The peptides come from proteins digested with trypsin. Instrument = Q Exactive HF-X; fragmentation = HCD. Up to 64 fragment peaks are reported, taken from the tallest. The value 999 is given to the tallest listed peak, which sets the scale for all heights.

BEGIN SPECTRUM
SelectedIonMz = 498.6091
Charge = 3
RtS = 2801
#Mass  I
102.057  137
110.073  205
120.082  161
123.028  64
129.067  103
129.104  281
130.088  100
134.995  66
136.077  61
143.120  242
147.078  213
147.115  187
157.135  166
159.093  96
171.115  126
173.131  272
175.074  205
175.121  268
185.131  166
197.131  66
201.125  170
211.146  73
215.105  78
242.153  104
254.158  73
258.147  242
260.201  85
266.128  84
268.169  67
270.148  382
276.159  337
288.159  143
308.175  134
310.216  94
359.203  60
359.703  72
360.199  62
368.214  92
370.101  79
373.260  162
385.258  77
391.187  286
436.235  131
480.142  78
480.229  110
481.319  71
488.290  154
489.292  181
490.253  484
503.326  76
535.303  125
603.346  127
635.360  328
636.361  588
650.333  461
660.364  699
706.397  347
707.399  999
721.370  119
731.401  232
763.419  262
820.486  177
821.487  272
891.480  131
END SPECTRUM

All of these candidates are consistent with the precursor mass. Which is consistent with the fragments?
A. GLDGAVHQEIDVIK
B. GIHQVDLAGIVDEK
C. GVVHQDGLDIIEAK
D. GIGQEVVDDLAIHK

Candidate B: GIHQVDLAGIVDEK. Matched ions (b and y): 4 for A, 14 for B, 1 for C and 2 for D.

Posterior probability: 99%
What each peak is: 147.115 = y1, 276.159 = y2, 391.187 = y3, 490.253 = y4, 603.346 = y5, 660.364 = y6, 731.401 = y7, 171.115 = b2, 308.175 = b3, 436.235 = b4, 535.303 = b5, 650.333 = b6, 763.419 = b7, 891.480 = b9, 129.104 = y1-H2O, 130.088 = y1-NH3, 258.147 = y2-H2O, 143.120 = a2, 242.153 = internal-LAG, 480.229 = internal-HQVD, 102.057 = Imm-E, 110.073 = Imm-H